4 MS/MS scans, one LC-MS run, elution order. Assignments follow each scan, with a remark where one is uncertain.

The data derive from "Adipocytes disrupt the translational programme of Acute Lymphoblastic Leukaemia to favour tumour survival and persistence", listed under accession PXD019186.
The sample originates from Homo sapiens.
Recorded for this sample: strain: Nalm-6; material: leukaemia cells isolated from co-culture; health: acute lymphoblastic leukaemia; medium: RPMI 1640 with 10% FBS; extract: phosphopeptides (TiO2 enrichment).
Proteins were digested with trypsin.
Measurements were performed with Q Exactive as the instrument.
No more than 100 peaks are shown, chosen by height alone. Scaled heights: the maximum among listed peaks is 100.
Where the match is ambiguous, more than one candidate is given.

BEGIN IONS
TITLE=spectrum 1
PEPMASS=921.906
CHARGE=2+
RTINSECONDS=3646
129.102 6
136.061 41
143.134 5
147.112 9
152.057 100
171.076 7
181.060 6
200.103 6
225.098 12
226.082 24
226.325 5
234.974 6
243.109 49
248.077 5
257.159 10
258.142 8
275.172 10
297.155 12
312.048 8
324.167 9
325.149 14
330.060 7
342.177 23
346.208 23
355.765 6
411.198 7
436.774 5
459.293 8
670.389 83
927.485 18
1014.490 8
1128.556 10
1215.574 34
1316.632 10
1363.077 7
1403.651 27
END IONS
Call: QNVSTSNSGS[+79.9663]MPNLAQK [moderate, 75%]; alternatively QNVSTSNS[+79.9663]GSMPNLAQK [very low, 20%]
The doubt is over which residue is modified.
Annotation (best match):
* 129.10 = y1-H2O
* 147.11 = y1
* 200.10 = AQ internal
* 225.10 = b2-H2O
* 226.08 = b2-NH3
* 243.11 = b2
* 257.16 = y2-H2O
* 258.14 = y2-NH3
* 275.17 = y2
* 324.17 = b3-H2O
* 325.15 = b3-NH3
* 342.18 = b3
* 346.21 = y3
* 411.20 = b4-H2O
* 459.29 = y4
* 670.39 = y6
* 1128.56 = y11-H3PO4
* 1215.57 = y12-H3PO4
* 1316.63 = y13-H3PO4
* 1403.65 = y14-H3PO4

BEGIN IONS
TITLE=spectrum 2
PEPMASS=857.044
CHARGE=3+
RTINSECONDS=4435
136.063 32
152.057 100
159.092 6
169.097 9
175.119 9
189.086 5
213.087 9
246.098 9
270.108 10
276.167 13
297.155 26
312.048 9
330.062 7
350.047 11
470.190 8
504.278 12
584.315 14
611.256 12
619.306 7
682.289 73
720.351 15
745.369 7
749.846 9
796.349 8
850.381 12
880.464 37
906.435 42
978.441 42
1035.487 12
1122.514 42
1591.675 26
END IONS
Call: RSS[+79.9663]TVAPAQPDGAESEWTDVETR [low, 40%]; alternatively RS[+79.9663]STVAPAQPDGAESEWTDVETR [low, 40%]; alternatively RSST[+79.9663]VAPAQPDGAESEWTDVETR [very low, 15%]
The doubt is over which residue is modified.
Annotation (best match):
* 159.09 = immonium W
* 169.10 = AP internal
* 175.12 = y1
* 213.09 = PD internal
* 270.11 = PDG internal
* 276.17 = y2
* 297.16 = PAQ internal
* 470.19 = PDGAE internal
* 504.28 = y4
* 584.32 = b6-H3PO4
* 611.26 = b5
* 619.31 = y5
* 682.29 = b6
* 720.35 = y6
* 796.35 = y14++
* 850.38 = b8
* 880.46 = b9-H3PO4
* 906.44 = y7
* 978.44 = b9
* 1122.51 = y9
* 1591.68 = y14

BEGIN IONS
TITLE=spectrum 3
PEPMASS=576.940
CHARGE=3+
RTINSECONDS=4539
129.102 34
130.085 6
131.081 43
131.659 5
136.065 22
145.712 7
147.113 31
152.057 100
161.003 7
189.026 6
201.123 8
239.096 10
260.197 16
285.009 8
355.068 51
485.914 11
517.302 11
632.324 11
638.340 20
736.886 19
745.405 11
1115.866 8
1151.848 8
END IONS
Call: SAS[+79.9663]QSSLDKLDQELK [high, 85%]; alternatively S[+79.9663]ASQSSLDKLDQELK [very low, 5%]; alternatively SASQS[+79.9663]SLDKLDQELK [very low, 5%]; alternatively SASQSS[+79.9663]LDKLDQELK [very low, 5%]
The doubt is over which residue is modified.
Formula: C68H118N19O31P | Monoisotopic mass: 1727.7979 Da
Annotation (best match):
* 129.10 = y1-H2O
* 130.09 = y1-NH3
* 131.08 = a2
* 147.11 = y1
* 260.20 = y2
* 517.30 = y4
* 632.32 = y5
* 638.34 = y11++
* 736.89 = y13-H3PO4++
* 745.41 = y6

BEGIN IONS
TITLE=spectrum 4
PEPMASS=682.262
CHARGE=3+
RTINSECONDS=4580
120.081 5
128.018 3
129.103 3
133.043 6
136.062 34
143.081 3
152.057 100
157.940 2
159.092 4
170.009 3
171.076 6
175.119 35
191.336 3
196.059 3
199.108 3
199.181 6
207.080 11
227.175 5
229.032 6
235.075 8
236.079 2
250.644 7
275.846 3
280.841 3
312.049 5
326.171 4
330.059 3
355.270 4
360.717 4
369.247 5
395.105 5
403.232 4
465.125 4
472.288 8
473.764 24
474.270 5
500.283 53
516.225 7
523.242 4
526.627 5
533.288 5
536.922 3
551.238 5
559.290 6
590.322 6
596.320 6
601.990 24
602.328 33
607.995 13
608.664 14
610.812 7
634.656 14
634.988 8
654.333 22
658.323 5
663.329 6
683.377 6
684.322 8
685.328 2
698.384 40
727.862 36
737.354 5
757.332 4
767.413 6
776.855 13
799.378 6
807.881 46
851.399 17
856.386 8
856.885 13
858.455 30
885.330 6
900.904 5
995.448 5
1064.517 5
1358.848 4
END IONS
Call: M[+15.9949]SC[+57.0215]FSRPS[+79.9663]MS[+79.9663]PTPLDR [low, 45%]; alternatively M[+15.9949]SC[+57.0215]FS[+79.9663]RPSMS[+79.9663]PTPLDR [low, 40%]
The doubt is over which residue is modified.
Annotation (best match):
* 120.08 = immonium F
* 133.04 = immonium C(cam)
* 171.08 = b2-CH4SO
* 175.12 = y1
* 207.08 = a2
* 235.08 = b2
* 236.08 = b2 isotope
* 250.64 = y4++
* 326.17 = PLD internal
* 395.11 = b3
* 403.23 = y3
* 500.28 = y4
* 551.24 = C[+57.0215]FSR internal
* 698.38 = y6
* 776.86 = y13-H3PO4++